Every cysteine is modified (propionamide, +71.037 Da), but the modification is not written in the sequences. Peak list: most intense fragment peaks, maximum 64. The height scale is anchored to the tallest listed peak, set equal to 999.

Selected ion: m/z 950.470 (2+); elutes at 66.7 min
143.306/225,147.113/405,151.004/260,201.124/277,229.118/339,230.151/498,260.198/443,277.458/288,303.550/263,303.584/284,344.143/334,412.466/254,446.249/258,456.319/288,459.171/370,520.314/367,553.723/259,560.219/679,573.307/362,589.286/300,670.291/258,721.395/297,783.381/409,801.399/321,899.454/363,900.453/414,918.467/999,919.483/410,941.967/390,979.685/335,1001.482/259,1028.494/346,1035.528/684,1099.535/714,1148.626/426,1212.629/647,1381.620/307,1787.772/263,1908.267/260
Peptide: (fo)-TVDDTKLAEYTDLM(ox)LK [good, 90%]
Intensity explained: 65%; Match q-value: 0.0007; Protein: Calbindin (CALB1, P04467); Residues: 137-152; Protein's organism: Bos taurus; Observed mass: 1898.925 Da
Annotated peaks: 147.11 [y1+]; 201.12 [a2+]; 229.12 [b2+]; 230.15 [int TK]; 260.20 [y2+]; 344.14 [b3+]; 456.32 [y4-CH4SO+]; 459.17 [b4+]; 520.31 [y4+]; 560.22 [b5+]; 721.40 [y12++]; 783.38 [b7-H2O+]; 801.40 [b7+]; 899.45 [y7+]; 900.45 [y7+ isotope]; 918.47 [precursor-CH4SO++]; 941.97 [precursor-NH3++]; 1001.48 [b9+]; 1028.49 [y8+]; 1099.54 [y9+]; 1148.63 [y10-CH4SO+]; 1212.63 [y10+]

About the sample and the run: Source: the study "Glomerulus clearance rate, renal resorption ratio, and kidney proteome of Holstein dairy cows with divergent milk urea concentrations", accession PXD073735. Derived from Bos taurus. Sample details: strain: German Holstein; material: kidney cortex and medulla; medium: total mixed ration, 15% crude protein. Digestion was done with trypsin. The spectra were recorded on Q Exactive HF.